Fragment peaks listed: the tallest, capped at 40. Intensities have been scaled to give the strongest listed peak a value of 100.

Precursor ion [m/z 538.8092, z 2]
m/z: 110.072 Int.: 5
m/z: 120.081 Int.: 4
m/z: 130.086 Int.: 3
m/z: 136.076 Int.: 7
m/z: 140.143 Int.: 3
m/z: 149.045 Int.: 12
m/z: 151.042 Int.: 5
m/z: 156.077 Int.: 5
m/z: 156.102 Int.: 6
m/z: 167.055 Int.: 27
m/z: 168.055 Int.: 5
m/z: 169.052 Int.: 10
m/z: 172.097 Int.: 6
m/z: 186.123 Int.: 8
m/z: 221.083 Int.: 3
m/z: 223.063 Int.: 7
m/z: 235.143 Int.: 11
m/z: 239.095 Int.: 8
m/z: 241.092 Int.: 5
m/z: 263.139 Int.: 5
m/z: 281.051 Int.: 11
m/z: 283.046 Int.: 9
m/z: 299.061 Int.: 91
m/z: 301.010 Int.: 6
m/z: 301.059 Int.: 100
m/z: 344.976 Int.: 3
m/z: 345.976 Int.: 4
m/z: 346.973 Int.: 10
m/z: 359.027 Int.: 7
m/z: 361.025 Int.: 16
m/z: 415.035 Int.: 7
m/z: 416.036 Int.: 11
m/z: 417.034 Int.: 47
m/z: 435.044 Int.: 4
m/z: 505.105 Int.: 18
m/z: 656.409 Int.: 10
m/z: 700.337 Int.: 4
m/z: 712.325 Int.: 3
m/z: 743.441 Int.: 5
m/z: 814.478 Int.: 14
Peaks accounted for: 656.409: y5 | 743.441: y6 +S | 814.478: y7 +A | 263.139: b2 +VY | 235.143: a2 | 136.076: Y immonium
Possible identities:
  VYASPLAK(+72.02)R [low]

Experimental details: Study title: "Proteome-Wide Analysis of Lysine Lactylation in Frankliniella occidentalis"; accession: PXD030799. Derived from Frankliniella sp. BIOUG14947-G11. Whole thrips ground in liquid nitrogen, urea lysis, TCA precipitation, trypsin digestion, anti-L-lactyllysine antibody immunoaffinity enrichment; nanoLC reversed-phase C18, 60 min gradient, Orbitrap data-dependent MS/MS (HCD). Sample details: material: whole insect; extract: anti-lactyllysine immunoaffinity enrichment. Proteins were digested with trypsin. Instrument: Q Exactive HF (fragmentation by HCD).